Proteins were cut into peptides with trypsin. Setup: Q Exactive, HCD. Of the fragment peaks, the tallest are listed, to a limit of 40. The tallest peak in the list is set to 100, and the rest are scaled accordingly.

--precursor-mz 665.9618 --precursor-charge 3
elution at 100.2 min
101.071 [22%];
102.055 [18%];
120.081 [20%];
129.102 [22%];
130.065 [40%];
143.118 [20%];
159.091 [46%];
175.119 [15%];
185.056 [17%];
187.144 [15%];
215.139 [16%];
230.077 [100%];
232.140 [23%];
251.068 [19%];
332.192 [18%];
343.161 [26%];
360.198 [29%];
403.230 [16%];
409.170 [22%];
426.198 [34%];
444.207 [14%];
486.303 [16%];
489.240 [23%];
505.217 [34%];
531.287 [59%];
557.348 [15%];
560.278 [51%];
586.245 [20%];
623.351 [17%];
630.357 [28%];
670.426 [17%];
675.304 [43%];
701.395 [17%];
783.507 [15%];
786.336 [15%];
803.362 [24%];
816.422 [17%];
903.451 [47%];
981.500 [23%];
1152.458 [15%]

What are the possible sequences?
DNLTLWTSDM[+15.9949]QDAEQGR
Probability correct: 0.99

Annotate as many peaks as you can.
- 101.071: immonium Q
- 102.055: immonium E
- 159.091: immonium W
- 175.119: y(1)
- 187.144: int LT-CO
- 215.139: int LT
- 230.077: b(2)
- 232.140: y(2)
- 343.161: b(3)
- 360.198: y(3)
- 426.198: b(4)-H2O
- 444.207: b(4)
- 489.240: y(4)
- 560.278: y(5)
- 675.304: y(6)
- 786.336: y(7)-NH3
- 803.362: y(7)
- 1152.458: y(10)

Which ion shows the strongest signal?
For m/z 230.077, the assignment is b(2): the first 2 residues (DN), charge 1+.

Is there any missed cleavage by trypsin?
Missed cleavages: none.

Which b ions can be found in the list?
b2, b3 and b4.

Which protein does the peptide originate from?
14-3-3 domain-containing protein (D9Q98_001831, A0A9D4TVA7), residues 230 to 246.